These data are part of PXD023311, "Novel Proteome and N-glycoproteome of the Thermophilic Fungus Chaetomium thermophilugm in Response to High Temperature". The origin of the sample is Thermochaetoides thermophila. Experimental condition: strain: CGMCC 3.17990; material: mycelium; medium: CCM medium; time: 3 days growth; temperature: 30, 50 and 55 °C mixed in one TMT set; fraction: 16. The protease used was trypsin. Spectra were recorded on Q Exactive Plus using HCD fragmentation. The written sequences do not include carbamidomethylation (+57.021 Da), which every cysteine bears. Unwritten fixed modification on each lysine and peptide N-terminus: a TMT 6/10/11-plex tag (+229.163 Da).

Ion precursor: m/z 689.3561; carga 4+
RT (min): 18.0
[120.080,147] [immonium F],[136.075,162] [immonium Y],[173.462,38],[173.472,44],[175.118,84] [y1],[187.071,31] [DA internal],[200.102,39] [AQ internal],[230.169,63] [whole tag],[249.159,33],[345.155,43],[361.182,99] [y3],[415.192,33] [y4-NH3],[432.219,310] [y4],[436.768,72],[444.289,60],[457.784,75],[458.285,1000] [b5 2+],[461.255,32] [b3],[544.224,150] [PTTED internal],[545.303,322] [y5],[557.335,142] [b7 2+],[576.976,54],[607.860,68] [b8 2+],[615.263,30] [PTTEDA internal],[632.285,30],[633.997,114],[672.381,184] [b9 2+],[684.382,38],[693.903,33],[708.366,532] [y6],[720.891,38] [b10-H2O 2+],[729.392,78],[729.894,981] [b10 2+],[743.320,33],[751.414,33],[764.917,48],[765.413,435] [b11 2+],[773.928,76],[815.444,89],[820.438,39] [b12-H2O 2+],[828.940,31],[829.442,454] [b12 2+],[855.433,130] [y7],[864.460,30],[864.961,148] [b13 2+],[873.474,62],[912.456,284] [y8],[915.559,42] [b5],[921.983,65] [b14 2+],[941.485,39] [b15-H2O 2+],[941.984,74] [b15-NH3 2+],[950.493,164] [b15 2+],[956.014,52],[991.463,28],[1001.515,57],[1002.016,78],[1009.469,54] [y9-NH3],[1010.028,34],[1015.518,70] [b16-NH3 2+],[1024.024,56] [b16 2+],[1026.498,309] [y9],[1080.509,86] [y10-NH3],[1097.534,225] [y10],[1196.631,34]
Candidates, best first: {"SSGPKPTTEDAQANGFYIAGER": "99%"}
Formula: C114[13C]8H190N30[15N]2O40
Calculated monoisotopic mass: 2753.4026 Da
Error: -2.7 ppm
Intensity explained: 84%
Bonds covered: 16 of 21
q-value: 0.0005
Organism: Chaetomium thermophilum
Precursor neutral mass: 2753.395 Da
Order not fixed by the main ion series: S1-G3, P4-K5, P6-T7, G20-E21